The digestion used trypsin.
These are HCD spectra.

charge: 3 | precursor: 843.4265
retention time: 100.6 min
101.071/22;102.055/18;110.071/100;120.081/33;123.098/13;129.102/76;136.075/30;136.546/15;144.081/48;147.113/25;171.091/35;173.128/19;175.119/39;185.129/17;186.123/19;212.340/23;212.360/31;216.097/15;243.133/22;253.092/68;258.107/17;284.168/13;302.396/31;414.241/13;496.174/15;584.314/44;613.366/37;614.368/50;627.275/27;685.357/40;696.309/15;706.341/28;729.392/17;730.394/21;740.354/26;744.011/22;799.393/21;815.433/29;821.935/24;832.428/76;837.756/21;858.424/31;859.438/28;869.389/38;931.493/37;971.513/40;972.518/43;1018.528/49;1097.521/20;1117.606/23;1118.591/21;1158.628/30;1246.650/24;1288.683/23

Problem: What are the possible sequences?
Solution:
  HDSSSILELDGKEVSVFTPSQPR, near certain

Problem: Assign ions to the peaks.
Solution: H immonium (110.071); y7+ (832.428); b2+ (253.092); y9+ (1018.528); y5+ (584.314); y6+ (685.357); y1+ (175.119); b8+ (869.389); y8+ (931.493); F immonium (120.081); b13++ (706.341); b6+ (627.275); b7+ (740.354); y15-NH3++ (821.935); y11+ (1246.650); y10+ (1117.606); internal-LE (243.133); Q immonium (101.071); parent-NH3+++ (837.756); b15++ (799.393); y20+++ (730.394); y10+ 13C (1118.591); b10+ (1097.521); internal-GK (186.123); E immonium (102.055); b5-H2O+ (496.174); internal-SQ (216.097); internal-LDGK (414.241)